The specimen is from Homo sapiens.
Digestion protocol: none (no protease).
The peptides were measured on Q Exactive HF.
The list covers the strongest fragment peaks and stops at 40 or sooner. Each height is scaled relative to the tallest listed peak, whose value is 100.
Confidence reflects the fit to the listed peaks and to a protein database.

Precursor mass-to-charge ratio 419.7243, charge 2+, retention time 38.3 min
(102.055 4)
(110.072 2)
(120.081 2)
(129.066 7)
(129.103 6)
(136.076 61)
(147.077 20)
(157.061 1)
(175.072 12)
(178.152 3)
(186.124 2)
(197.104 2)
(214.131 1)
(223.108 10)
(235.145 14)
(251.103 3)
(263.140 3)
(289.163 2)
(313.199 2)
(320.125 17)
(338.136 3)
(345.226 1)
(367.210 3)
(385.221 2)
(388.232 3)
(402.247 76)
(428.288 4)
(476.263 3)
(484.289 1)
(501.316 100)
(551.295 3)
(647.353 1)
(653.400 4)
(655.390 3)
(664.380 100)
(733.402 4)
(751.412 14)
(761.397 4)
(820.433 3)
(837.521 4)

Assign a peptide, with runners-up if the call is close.
- SSYVGRGL [near certain, 99%]

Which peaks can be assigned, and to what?
imm(Y) (136.076); a2 (147.077); b2-H2O (157.061); b2 (175.072); int. GR (214.131); int. SY-CO (223.108); int. YV-CO (235.145); int. SY (251.103); int. YV (263.140); int. VGR (313.199); b3-H2O (320.125); b3 (338.136); y3 (345.226); y4-NH3 (385.221); y4 (402.247); int. YVGR (476.263); y5-NH3 (484.289); y5 (501.316); y6-NH3 (647.353); y6 (664.380); y7-H2O (733.402); y7 (751.412)